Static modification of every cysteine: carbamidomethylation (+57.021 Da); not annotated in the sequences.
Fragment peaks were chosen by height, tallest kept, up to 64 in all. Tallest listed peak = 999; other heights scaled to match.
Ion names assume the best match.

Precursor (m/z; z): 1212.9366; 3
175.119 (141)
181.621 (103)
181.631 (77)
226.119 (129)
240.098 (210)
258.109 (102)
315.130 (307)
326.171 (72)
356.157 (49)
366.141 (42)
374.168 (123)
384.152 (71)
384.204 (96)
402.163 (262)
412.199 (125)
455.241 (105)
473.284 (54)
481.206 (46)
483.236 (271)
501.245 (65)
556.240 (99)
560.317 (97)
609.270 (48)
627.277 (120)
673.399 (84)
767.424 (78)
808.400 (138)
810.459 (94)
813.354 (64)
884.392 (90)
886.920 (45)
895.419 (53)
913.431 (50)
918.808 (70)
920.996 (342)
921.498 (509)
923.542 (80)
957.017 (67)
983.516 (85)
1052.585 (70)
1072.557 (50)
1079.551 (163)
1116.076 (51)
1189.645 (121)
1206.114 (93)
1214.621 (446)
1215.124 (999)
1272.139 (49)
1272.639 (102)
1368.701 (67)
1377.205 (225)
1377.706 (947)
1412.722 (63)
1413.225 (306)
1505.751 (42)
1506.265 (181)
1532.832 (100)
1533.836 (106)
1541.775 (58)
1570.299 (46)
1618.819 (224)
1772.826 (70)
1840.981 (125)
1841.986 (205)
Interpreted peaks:
175.119	y1 +R
473.284	y4 +GLQ
560.317	y5 +S
673.399	y6 +L
810.459	y7 +H
923.542	y8 +L
1052.585	y9 +E
1189.645	y10 +H
1532.832	y13 +PFV
1840.981	y16 +PPN
920.996	y16 2+
1214.621	y23 2+
1272.139	y24 2+ +D
1377.205	y26 2+ +PL
1412.722	y27 2+ +A
1505.751	y28 2+ +W
258.109	b2 +[+42.0106]-SQ
315.130	b3 +G
402.163	b4 +S
556.240	b6 +PG
627.277	b7 +A
813.354	b8 +W
884.392	b9 +A
1206.114	y23-NH3 2+
1368.701	y26-NH3 2+
240.098	b2-H2O
384.152	b4-H2O
481.206	b5-H2O
609.270	b7-H2O
374.168	a4
226.119	internal PGA
326.171	internal PLD
384.204	internal FVH
412.199	internal PGAW
483.236	internal PGAWA
921.498	y16 2+ M+1
1215.124	y23 2+ M+1
1272.639	y24 2+ M+1
1533.836	y13 M+1
1841.986	y16 M+1
Call: [+42.0106]-SQGSPGAWAPLDPTSGSSAPPNPFVHELHLSGLQR (prob. 99%)
Modified residues: acetylation on the N-terminus
Monoisotopic mass: 3635.7757 Da
Matched intensity: 67%
Bond coverage: 19 of 34
Order not shown by the fragments: S1-Q2, P5-G6, P10-L11, P13-A19, P20-N22, P23-V25, G32-Q34

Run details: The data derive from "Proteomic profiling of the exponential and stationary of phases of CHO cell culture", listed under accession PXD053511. The sample under study is from Cricetulus griseus. Recorded for this sample: strain: CHO-K1GS (non-antibody producing); material: cell pellet; medium: CD FortiCHO with 4 mM L-glutamine; treatment: cycloheximide before harvest; dose: 100 µg/ml for 5 min; time: 96 h (exponential phase). The proteins had been digested by trypsin. MS2 spectra: HCD, acquired on Orbitrap Eclipse.